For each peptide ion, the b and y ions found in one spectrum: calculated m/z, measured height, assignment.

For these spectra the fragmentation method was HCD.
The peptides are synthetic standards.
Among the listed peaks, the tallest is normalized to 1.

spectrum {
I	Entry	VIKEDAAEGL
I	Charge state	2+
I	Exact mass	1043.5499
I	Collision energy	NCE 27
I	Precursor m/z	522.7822
M/Z|rel. int.|assignment
132.1019|0.350|y1
189.1234|1.000|y2
213.1598|0.210|b2
318.1660|0.110|y3
341.2547|0.010|b3
364.2029|0.040|b7^2
389.2031|0.040|y4
428.7242|0.100|b8^2
457.2349|0.100|b9^2
460.2402|0.020|y5
470.2973|0.030|b4
585.3243|0.050|b5
656.3614|0.110|b6
704.3098|0.010|y7
727.3985|0.220|b7
832.4047|0.440|y8
856.4411|0.330|b8
913.4625|0.180|b9
945.4888|0.070|y9
}

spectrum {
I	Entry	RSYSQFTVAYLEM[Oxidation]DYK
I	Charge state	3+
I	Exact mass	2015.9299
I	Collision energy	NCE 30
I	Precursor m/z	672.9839
M/Z|rel. int.|assignment
147.1128|0.239|y1
310.1761|0.283|y2
385.1850|0.098|b6^2
407.2037|0.087|b3
407.6862|0.043|y6^2
425.2031|0.120|y3
435.7089|0.500|b7^2
485.2431|0.043|b8^2
489.2179|0.087|y7^2
494.2358|0.152|b4
520.7616|0.185|b9^2
572.2385|0.207|y4
622.2944|0.913|b5
701.2811|0.685|y5
769.3628|0.511|b6
814.3651|0.739|y6
870.4105|0.783|b7
969.4789|0.457|b8
977.4285|1.000|y7
1040.5160|0.652|b9
1048.4656|0.902|y8
1147.5339|0.239|y9
1203.5793|0.228|b10
1248.5817|0.098|y10
}

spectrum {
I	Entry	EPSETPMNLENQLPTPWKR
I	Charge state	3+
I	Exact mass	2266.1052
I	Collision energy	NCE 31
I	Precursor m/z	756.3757
M/Z|rel. int.|assignment
175.1190|0.194|y1
227.1026|0.042|b2
293.6766|0.042|y4^2
303.2139|0.028|y2
392.7269|0.069|y6^2
544.2249|0.028|b5
586.3460|0.181|y4
634.8409|0.028|y10^2
687.3937|0.056|y5
748.4044|0.139|y12^2
784.4464|1.000|y6
813.9247|0.083|y13^2
862.4510|0.917|y14^2
886.3611|0.042|b8
897.5305|0.194|y7
912.9749|0.222|y15^2
977.4962|0.042|y16^2
999.4452|0.028|b9
1021.0122|0.111|y17^2
1025.5891|0.042|y8
1069.5386|0.028|y18^2
1128.4878|0.028|b10
1139.6320|0.111|y9
1268.6746|0.097|y10
1381.7587|0.042|y11
}

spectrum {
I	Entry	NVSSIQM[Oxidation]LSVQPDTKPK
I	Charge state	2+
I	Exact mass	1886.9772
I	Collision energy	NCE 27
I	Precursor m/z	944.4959
M/Z|rel. int.|assignment
214.1186|0.320|b2
244.1656|0.410|y2
301.1506|0.070|b3
372.2605|0.120|y3
388.1827|0.070|b4
473.3082|0.340|y4
501.2667|0.030|b5
588.3351|0.040|y5
629.3253|0.070|b6
630.3369|0.040|y11^2
685.3879|0.790|y6
694.3661|0.070|y12^2
750.9081|0.120|y13^2
776.3607|0.080|b7
794.4242|0.090|y14^2
813.4465|0.250|y7
837.9402|0.370|y15^2
871.4431|0.080|b16^2
887.4744|0.060|y16^2
889.4448|0.150|b8
912.5149|1.000|y8
976.4768|0.080|b9
999.5469|0.490|y9
1075.5452|0.080|b10
1112.6310|0.230|y10
1203.6038|0.160|b11
1259.6664|0.260|y11
1387.7250|0.290|y12
1415.6835|0.040|b13
1500.8091|0.060|y13
1587.8411|0.050|y14
1674.8730|0.080|y15
}

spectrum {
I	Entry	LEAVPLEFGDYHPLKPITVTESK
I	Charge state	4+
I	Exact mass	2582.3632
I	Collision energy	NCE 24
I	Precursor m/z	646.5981
M/Z|rel. int.|assignment
234.1448|0.024|y2
243.1339|0.183|b2
314.1711|0.244|b3
413.2395|0.098|b4
606.8635|0.049|y11^2
611.3245|0.012|y16^3
724.3843|1.000|y19^3
756.9247|0.037|y13^2
757.4071|0.098|y20^3
781.0861|0.012|y21^3
842.9489|0.049|y15^2
874.4880|0.024|y8
916.4831|0.085|y16^2
981.0044|0.122|y17^2
1037.5464|0.024|y18^2
1086.0728|0.061|y19^2
}